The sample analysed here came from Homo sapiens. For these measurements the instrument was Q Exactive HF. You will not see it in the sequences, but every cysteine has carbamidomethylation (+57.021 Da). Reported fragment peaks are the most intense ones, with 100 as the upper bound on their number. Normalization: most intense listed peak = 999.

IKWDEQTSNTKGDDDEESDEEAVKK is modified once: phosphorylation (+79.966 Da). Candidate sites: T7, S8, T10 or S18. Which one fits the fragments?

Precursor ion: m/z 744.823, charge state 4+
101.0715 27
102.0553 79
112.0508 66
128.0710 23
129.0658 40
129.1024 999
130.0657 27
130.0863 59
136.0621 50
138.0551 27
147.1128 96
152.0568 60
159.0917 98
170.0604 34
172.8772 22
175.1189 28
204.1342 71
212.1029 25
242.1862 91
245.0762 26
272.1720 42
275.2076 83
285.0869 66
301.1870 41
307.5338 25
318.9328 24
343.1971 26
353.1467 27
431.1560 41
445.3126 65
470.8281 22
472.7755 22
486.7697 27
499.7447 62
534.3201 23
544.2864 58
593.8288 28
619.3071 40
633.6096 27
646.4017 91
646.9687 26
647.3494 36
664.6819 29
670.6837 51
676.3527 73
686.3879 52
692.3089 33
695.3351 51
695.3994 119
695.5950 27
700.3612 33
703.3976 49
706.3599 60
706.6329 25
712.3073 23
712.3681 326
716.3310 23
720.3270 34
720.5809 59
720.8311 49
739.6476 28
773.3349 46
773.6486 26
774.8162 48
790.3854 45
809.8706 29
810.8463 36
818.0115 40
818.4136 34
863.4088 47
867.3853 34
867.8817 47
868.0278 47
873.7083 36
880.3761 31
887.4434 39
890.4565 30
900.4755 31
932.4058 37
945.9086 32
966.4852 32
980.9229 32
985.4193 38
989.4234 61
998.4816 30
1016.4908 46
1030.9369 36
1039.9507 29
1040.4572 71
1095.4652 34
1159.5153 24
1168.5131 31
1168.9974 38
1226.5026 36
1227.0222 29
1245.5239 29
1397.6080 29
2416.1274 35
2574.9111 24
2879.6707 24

Supporting ion data: b14++ at 809.8706, b15++ at 867.3853 and y8+ at 985.4193. Fit: S18, not T10. S18 fits b14++ at 809.8706, b15++ at 867.3853 and y8+ at 985.4193; the alternative, S8, fails to. Modification at S18 explains b14++ at 809.8706, b15++ at 867.3853 and y8+ at 985.4193; modification at T7 does not. Modified at S18: IKWDEQTSNTKGDDDEES[Phospho]DEEAVKK.

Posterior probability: 99%
Labelled peaks: 147.1128: y1+ +K; 275.2076: y2+ +K; 445.3126: y4+ +AV; 703.3976: y6+ +EE; 985.4193: y8+ +S[Phospho]D; 242.1862: b2+ +IK; 809.8706: b14++; 867.3853: b15++ +D; 129.1024: y1-H2O+; 130.0863: y1-NH3+; 343.1971: y6-H2O++; 887.4434: y8-H3PO4+; 1016.4908: y9-H3PO4+; 945.9086: y17-H3PO4++; 989.4234: y18-H3PO4++; 1039.9507: y19-H3PO4++; 1168.5131: y21-H3PO4++; 1030.9369: b18-H3PO4++; 720.3270: p-H3PO4++++; 431.1560: int(WDE); 101.0715: Imm-Q; 102.0553: Imm-E; 159.0917: Imm-W; 720.5809: p-H3PO4++++ isotope; 720.8311: p-H3PO4++++ 2nd isotope; 867.8817: b15++ isotope; 1040.4572: y19-H3PO4++ isotope; 1168.9974: y21-H3PO4++ isotope